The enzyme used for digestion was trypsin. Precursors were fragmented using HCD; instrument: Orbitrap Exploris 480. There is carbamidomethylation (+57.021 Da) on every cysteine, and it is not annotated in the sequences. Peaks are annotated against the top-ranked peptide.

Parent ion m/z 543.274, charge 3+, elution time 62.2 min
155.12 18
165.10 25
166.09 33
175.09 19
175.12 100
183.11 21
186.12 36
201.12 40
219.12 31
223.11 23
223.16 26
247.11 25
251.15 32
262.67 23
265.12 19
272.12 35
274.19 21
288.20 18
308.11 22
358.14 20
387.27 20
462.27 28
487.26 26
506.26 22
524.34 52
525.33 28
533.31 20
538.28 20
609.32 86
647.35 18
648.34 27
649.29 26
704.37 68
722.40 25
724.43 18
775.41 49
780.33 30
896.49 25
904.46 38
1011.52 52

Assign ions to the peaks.
175.12: y1 +R, 274.19: y2 +V, 387.27: y3 +L, 524.34: y4 +H, 262.67: y4 2+, 896.49: y8, 1011.52: y9 +D, 506.26: y9 2+, 272.12: b3 +AAE

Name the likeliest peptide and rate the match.
1. AAEVM(ox)VDGDTVHLVR (0.99)
Probable co-eluting peptide: HIMVGAIEAGNASSIR (3+, m/z 542.62): 251.15: b2, 288.20: y2, 462.27: y4, 533.31: y5, 538.28: b5, 609.32: b6, 647.35: y6, 704.37: y7, 722.40: b7, 775.41: y8